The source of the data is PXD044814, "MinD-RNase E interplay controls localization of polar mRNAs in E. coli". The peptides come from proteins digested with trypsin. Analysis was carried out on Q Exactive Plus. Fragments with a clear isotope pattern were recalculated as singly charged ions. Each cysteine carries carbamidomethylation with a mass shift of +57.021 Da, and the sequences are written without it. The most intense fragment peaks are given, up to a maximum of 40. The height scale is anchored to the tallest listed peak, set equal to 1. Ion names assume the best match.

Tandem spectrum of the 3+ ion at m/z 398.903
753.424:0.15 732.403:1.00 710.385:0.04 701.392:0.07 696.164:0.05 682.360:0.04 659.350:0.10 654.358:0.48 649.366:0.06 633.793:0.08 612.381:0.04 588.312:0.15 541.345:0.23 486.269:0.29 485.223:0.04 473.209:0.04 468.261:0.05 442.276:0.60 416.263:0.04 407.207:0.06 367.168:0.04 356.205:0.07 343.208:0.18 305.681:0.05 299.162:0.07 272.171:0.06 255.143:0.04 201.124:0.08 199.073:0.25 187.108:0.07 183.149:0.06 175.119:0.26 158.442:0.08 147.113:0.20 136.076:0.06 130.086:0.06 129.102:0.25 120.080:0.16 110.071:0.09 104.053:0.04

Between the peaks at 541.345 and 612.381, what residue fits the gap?
The match is alanine (A): gap 71.036, residue mass 71.037.

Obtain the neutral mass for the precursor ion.
Taking the proton mass 1.00728 off the m/z and then multiplying by 3 gives 1193.687 Da.

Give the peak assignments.
- 120.080: b2-NH3++
- 175.119: y1+
- 255.143: y2-NH3+
- 272.171: y2+
- 343.208: y3+
- 442.276: y4+
- 468.261: b4-H2O+
- 486.269: b4+
- 541.345: y5+
- 612.381: y6+
- 654.358: b6+
- 753.424: b7+

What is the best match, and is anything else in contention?
RVETPAVVAPR
Estimated confidence: almost certain, 99%

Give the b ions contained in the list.
b4, b6 and b7.

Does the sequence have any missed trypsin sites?
Missed sites: 1, after R1.

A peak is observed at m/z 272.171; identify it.
m/z 272.171: y2+, the last 2 residues (PR), charge 1+.